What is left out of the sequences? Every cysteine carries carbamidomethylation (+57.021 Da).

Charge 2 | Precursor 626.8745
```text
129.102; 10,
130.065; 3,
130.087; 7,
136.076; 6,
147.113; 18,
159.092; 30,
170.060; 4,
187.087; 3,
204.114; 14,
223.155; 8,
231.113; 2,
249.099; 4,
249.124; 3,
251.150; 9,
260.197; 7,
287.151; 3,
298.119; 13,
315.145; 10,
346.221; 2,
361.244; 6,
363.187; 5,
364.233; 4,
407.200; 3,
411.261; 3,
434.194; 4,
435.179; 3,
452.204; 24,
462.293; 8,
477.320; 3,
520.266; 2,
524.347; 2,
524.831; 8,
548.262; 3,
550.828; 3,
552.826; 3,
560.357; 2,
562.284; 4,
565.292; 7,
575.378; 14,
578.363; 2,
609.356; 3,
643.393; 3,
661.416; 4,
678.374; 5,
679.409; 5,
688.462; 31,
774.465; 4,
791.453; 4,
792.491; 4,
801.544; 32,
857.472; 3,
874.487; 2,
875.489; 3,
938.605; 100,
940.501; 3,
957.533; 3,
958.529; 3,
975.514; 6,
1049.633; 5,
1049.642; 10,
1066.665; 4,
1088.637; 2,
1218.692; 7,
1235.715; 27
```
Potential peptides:
1. WQHIILTTLK (0.99)
Modifications: none
Elemental formula: C60H97N15O14
Precursor error: +0.4 ppm
Explained intensity: 70%
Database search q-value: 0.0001
Stretches of unproven order: none
Ions assigned: 938.605 y8, 801.544 y7, 688.462 y6, 159.092 imm W, 452.204 b3, 147.113 y1, 575.378 y5, 298.119 b2-NH3, 315.145 b2, 129.102 y1-H2O, 251.150 int HI, 462.293 y4, 223.155 int HI-CO, 524.831 y9-H2O 2+, 565.292 b4, 260.197 y2, 130.087 y1-NH3, 361.244 y3, 678.374 b5, 1049.633 y9-NH3, 1066.665 y9, 364.233 int HII, 791.453 b6, 434.194 b3-H2O, 477.320 int HIIL, 435.179 b3-NH3, 287.151 a2, 548.262 b4-NH3, 874.487 b7-H2O

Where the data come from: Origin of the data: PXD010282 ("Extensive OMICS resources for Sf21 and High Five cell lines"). The study's record names Spodoptera frugiperda and Trichoplusia ni. The sample: strain: High Five; material: cells; extract: tryptic peptides, high pH reversed-phase prefractionated; method: MaxQuant Andromeda peak list, HCD FTMS. The proteins underwent trypsin digestion. Fragment m/z values are singly charged equivalents where a charge could be assigned, and as recorded otherwise.